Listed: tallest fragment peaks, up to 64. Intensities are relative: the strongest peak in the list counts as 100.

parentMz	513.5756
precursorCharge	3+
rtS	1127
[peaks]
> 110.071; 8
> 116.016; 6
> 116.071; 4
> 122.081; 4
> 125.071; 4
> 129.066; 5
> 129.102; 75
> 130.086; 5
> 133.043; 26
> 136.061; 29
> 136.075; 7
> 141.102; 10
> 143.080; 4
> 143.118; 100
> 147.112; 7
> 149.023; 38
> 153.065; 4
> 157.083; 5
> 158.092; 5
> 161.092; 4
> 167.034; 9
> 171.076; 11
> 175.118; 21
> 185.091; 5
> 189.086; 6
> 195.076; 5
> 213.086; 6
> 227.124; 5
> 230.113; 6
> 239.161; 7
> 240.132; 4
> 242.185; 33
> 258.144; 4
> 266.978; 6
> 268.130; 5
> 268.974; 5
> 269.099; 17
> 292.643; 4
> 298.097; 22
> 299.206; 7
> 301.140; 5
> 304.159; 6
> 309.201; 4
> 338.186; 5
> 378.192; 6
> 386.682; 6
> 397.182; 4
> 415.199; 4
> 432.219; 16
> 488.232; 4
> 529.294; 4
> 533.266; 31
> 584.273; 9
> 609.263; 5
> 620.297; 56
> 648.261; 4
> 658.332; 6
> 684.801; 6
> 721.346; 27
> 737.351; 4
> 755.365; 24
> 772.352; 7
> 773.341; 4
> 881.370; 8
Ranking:
1. (+57.02)-IKETEC(+57.02)TSTQER (moderate, 80%)
Marked peaks:
- a1+, 143.118
- y5+, 620.297
- y4+, 533.266
- y6+, 721.346
- C(cam) immonium, 133.043
- y1+, 175.118
- y3+, 432.219
- b2-H2O++, 141.102
- y7+, 881.370
- b2+, 299.206
- b5+, 658.332
- y11++, 684.801
- y2+, 304.159
- y1-NH3+, 158.092
- KETE internal, 488.232
- y3-NH3+, 415.199
- b4+, 529.294

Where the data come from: Runs compare knockout and wild-type samples across two acquisition batches. The later batch pairs liver and lung samples from individual knockout and wild-type animals; the earlier batch splits samples into H and L groups. Recorded for this sample: material: lung. The digesting enzyme was trypsin. Fragmentation: HCD.